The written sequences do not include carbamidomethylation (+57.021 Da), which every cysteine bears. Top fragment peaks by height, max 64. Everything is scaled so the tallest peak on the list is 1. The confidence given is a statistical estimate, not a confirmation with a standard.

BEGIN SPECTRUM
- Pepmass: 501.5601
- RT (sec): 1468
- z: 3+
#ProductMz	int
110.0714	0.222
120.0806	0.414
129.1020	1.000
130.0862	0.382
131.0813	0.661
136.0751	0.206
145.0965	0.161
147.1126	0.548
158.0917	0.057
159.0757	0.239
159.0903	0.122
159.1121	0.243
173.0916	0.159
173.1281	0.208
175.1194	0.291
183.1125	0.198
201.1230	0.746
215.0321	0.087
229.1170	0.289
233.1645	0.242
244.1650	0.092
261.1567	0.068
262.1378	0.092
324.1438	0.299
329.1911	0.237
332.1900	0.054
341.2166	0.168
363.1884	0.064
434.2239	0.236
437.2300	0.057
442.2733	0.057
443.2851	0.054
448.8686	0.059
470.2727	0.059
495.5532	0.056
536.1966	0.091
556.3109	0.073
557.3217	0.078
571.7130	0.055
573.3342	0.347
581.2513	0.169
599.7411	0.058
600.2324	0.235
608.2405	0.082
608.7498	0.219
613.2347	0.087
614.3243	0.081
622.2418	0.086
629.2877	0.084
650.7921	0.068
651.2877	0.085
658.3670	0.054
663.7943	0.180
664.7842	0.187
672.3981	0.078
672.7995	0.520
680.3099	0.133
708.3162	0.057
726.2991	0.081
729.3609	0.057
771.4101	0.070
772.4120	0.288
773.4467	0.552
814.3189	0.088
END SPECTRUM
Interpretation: WHLNENQM(+15.99)ATDK [99%]
PTMs: oxidation on M8; Formula: C63H95N19O22S; Calculated monoisotopic mass: 1501.6620 Da; Error: -2.3 ppm; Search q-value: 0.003; Species: Nasonia vitripennis; Observed mass: 1501.658 Da
Assigned peaks: 110.0714 (imm. H), 129.1020 (y1-H2O), 130.0862 (y1-NH3), 147.1126 (y1), 159.0903 (imm. W), 173.0916 (y3-H2O^2), 262.1378 (y2), 324.1438 (b2), 363.1884 (y3), 434.2239 (y4), 437.2300 (b3), 495.5532 (parent-H2O^3), 581.2513 (y5), 680.3099 (b5)

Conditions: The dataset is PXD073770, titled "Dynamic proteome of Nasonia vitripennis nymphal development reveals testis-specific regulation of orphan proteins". The sample under study is from Nasonia vitripennis. The digestion used trypsin. Instrument: Q Exactive HF.